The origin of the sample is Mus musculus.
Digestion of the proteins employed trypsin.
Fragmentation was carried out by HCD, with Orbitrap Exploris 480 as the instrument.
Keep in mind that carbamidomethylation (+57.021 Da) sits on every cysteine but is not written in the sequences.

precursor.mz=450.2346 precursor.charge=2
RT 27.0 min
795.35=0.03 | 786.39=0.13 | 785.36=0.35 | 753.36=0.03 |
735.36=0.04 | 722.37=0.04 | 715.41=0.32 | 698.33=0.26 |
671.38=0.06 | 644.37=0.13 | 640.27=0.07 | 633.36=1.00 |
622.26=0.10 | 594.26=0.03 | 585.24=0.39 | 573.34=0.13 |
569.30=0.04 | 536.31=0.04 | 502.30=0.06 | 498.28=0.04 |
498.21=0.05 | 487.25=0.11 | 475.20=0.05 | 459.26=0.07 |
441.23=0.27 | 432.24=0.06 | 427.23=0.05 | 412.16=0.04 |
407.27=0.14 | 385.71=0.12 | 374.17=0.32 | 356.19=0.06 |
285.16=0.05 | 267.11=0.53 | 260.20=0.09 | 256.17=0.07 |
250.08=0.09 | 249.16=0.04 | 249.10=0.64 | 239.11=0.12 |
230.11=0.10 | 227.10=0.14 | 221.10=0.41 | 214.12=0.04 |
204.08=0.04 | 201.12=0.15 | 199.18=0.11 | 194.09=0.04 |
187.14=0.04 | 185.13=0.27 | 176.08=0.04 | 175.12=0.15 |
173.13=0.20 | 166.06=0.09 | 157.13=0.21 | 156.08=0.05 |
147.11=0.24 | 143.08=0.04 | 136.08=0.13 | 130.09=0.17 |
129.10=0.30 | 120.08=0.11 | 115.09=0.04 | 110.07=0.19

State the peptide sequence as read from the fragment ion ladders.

For precursor m/z 450.2346 and charge 2+: neutral mass 898.455 Da.

Series: y; read from: C-terminus; start: water plus a proton (19.018):
y1 147.11: +128.09 = K
y2 260.20: +113.09 = L/I
y3 407.27: +147.07 = F
y4 536.31: +129.04 = E
y5 633.36: +97.05 = P
End of the y ladder to MH+: 266.10 = a mass that would fit E + H

b ladder as read from the N-terminus, with a proton (1.007) as the base:
b2 267.11: +266.10 = a mass that would fit E + H
b 640.27: +373.16 = a stretch that the mass alone does not identify
b 753.36: +113.09 = L/I
Whole peptide (MH+, less water) minus the last b ion: 128.09 = K

Partial sequence: [266.10]PEFLK. Each L may be isoleucine.

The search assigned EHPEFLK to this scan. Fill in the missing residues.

- EH: calculated 266.102, observed 266.10
Its calculated mass is 898.455 Da, and the precursor gives 898.455.

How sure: 0.99
Assigned peaks: 633.36 is y5, 249.10 is b2-H2O, 267.11 is b2, 374.17 is PEF internal, 129.10 is y1-H2O, 441.23 is precursor-H2O(2+), 147.11 is y1, 110.07 is immonium H, 130.09 is y1-NH3, 227.10 is PE internal, 407.27 is y3, 239.11 is a2, 385.71 is y6(2+), 487.25 is PEFL internal, 120.08 is immonium F, 622.26 is b5-H2O, 260.20 is y2, 640.27 is b5, 475.20 is b4-H2O, 536.31 is y4, 753.36 is b6